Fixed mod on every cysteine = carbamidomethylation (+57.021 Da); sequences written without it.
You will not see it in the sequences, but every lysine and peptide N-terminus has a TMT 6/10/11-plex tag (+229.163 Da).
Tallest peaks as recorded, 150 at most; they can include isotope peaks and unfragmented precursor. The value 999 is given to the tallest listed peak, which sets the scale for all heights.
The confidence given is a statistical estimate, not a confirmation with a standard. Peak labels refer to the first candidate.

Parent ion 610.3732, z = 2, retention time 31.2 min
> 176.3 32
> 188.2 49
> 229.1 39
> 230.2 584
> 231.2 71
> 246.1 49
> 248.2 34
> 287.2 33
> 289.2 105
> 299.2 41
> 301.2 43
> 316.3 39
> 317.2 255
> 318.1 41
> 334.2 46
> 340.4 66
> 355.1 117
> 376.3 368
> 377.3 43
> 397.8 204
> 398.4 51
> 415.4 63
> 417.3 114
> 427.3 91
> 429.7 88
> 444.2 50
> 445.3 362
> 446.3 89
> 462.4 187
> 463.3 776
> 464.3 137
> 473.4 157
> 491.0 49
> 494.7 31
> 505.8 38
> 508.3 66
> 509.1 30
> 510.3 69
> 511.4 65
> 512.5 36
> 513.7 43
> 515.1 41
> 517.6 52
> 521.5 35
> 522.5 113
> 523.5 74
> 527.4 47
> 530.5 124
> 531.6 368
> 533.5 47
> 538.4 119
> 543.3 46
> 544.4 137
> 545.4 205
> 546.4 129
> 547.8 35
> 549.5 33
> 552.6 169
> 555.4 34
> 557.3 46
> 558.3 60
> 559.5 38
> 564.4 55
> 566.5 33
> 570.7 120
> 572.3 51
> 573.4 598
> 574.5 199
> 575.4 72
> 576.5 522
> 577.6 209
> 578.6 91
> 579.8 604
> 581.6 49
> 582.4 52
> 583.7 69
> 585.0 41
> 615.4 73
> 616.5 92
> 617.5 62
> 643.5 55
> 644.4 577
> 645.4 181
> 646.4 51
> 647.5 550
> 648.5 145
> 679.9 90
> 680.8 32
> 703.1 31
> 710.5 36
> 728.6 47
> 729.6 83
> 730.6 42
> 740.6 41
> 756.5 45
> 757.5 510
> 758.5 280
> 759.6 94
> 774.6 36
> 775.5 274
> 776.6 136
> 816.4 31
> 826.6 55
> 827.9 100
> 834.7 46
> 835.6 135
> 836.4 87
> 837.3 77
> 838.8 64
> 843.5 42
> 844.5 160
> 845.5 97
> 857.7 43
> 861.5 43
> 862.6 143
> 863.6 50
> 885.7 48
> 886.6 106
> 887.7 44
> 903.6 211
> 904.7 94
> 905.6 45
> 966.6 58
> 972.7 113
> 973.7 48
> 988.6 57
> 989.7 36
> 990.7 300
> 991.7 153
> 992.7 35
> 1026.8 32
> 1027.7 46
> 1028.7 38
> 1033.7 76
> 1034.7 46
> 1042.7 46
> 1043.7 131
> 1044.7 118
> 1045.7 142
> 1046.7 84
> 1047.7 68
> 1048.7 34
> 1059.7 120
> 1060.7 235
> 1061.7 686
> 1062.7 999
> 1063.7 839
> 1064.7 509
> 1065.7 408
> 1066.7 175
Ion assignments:
376.3 → y1
463.3 → y2
576.5 → y3
647.5 → y4
775.5 → y5
903.6 → y6
317.2 → b1
445.3 → b2
573.4 → b3
644.4 → b4
757.5 → b5
844.5 → b6
886.6 → y6-NH3
427.3 → b2-H2O
555.4 → b3-H2O
740.6 → b5-NH3
826.6 → b6-H2O
289.2 → a1
417.3 → a2
545.4 → a3
616.5 → a4
377.3 → y1 M+1
464.3 → y2 M+1
574.5 → b3 M+1
577.6 → y3 M+1
645.4 → b4 M+1
648.5 → y4 M+1
776.6 → y5 M+1
845.5 → b6 M+1
887.7 → y6-NH3 M+1
904.7 → y6 M+1
ID: SQQALSK
Match probability: 99%
Other candidates: nothing close
Modified residues: only the fixed ones; Elemental formula: C47[13C]8H96N12[15N]2O16; Precursor error: -1.6 ppm; Backbone bonds with an ion: 6 of 6; Species: Pelagomonas calceolata

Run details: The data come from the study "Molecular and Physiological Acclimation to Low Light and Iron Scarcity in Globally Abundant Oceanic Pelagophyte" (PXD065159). The origin of the sample is Pelagomonas calceolata. Sample conditions: strain: CCMP1756; material: cells; medium: Aquil synthetic seawater; mixed conditions: iron replete, deplete and resupply at high and low light, day and night, plus pooled reference; fraction: 9. Peptides were produced with trypsin as the protease. How were the spectra acquired? On LTQ Orbitrap Velos, using CID. Fragments were measured at unit resolution, so match them within 0.5 m/z.